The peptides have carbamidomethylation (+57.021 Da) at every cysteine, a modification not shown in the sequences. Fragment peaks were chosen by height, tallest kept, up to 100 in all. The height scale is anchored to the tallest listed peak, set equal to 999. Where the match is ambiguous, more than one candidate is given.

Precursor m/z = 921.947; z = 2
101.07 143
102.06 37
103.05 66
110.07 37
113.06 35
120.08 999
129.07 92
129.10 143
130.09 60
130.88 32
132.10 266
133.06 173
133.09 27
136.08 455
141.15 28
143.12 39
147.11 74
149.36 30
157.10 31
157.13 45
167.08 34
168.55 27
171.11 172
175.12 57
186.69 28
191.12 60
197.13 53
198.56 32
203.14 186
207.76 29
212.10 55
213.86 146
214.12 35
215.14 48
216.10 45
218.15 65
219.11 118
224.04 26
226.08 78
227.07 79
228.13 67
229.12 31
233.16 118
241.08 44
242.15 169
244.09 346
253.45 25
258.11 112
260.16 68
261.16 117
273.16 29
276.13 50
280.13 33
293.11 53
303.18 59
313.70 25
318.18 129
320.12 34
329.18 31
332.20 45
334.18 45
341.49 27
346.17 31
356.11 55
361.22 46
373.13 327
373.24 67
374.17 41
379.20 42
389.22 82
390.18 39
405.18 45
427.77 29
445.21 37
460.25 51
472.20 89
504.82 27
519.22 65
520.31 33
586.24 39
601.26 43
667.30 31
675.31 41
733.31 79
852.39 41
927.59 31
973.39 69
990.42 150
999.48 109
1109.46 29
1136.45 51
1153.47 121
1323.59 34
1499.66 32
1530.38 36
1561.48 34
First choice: DQEVNFQEYVAFLGAL (99%)
Elemental formula: C85H123N19O27
Explained intensity: 69%
Protein: Protein S100-A6 (S100a6, P14069)
Location: 65-80
Measured neutral mass: 1841.879 Da
Termini: one end was not made by the enzyme
Order not fixed by the main ion series: D1-Q2, Q7-E8, V10-A11
Interpreted peaks:
  101.07 imm Q
  102.06 imm E
  120.08 imm F
  129.07 int GA
  132.10 y1
  136.08 imm Y
  143.12 int VA-CO
  171.11 int VA
  191.12 int AF-CO
  203.14 y2
  214.12 int VN
  216.10 a2
  219.11 int AF
  226.08 b2-H2O
  227.07 b2-NH3
  229.12 int EV
  233.16 int FL-CO
  242.15 y3-H2O
  244.09 b2
  258.11 int QE
  260.16 y3
  261.16 int FL
  276.13 int FQ
  293.11 int EY
  318.18 int VAF
  332.20 int AFL
  334.18 int YVA
  356.11 b3-NH3
  373.13 b3
  373.24 y4
  389.22 int AFLG
  390.18 int NFQ
  405.18 int FQE
  472.20 b4
  519.22 int NFQE
  520.31 y5
  586.24 b5
  733.31 b6
  973.39 b8-NH3
  990.42 b8
  1136.45 b9-NH3
  1153.47 b9
  1323.59 b11

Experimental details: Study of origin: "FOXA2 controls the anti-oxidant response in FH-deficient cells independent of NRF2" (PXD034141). Sample organism: Mus musculus. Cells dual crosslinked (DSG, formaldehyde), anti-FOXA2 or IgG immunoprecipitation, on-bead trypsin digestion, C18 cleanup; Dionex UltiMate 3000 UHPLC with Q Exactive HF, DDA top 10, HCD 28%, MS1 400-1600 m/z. Conditions of this sample: strain: Fh1-/- clone 1 cell line; material: cells; genotype: Fh1 knockout; time: 48 hours culture; extract: RIME immunoprecipitation, on-bead tryptic digest. The digest was prepared with trypsin. Instrument: Q Exactive HF, HCD.